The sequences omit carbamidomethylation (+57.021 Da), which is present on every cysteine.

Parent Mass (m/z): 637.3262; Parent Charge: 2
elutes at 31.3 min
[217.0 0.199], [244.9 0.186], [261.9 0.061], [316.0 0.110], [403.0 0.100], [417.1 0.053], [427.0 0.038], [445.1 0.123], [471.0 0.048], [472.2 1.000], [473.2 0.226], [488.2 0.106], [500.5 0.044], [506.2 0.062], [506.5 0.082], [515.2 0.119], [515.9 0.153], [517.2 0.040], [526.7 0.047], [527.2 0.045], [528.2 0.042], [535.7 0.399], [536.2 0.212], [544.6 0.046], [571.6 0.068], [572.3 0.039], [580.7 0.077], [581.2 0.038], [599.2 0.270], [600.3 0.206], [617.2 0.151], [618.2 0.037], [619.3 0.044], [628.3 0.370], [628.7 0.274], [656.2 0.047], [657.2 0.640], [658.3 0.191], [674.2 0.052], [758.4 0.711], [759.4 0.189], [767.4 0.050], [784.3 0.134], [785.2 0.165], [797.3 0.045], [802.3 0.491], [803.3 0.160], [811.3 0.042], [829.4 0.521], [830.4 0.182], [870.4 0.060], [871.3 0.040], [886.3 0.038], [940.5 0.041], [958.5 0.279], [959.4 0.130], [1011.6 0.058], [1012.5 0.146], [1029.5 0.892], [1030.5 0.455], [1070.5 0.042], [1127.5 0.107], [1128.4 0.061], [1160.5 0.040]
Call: IMAEATGQPLDK
Reliability: very strong, 99%
Mods: none | Theoretical neutral mass: 1272.6384 Da | Intensity explained: 80% | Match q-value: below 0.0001
Labelled peaks: a2 217.0 | b2 244.9 | y2 261.9 | b3 316.0 | a4 417.1 | b4-H2O 427.0 | b4 445.1 | y4 472.2 | y4 isotope 473.2 | a5 488.2 | y10++ 515.2 | y11++ 580.7 | b6-H2O 599.2 | b6 617.2 | b6 isotope 618.2 | precursor-H2O++ 628.3 | b7-H2O 656.2 | y6 657.2 | y6 isotope 658.3 | b7 674.2 | y7 758.4 | y7 isotope 759.4 | b8-H2O 784.3 | b8-NH3 785.2 | b8 802.3 | b8 isotope 803.3 | y8-H2O 811.3 | y8 829.4 | y8 isotope 830.4 | y9-H2O 940.5 | y9 958.5 | y9 isotope 959.4 | y10-H2O 1011.6 | b10 1012.5 | y10 1029.5 | y10 isotope 1030.5 | b11 1127.5 | b11 isotope 1128.4 | y11 1160.5

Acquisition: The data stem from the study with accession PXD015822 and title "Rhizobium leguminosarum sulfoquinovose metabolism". The sample was sourced from Rhizobium cf. leguminosarum. Sample details: material: whole cell lysate; treatment: sulfoquinovose. Cleaved with trypsin. The instrument in this experiment was LTQ Orbitrap Elite; ions were fragmented by CID. Fragment tolerance: 0.5 m/z.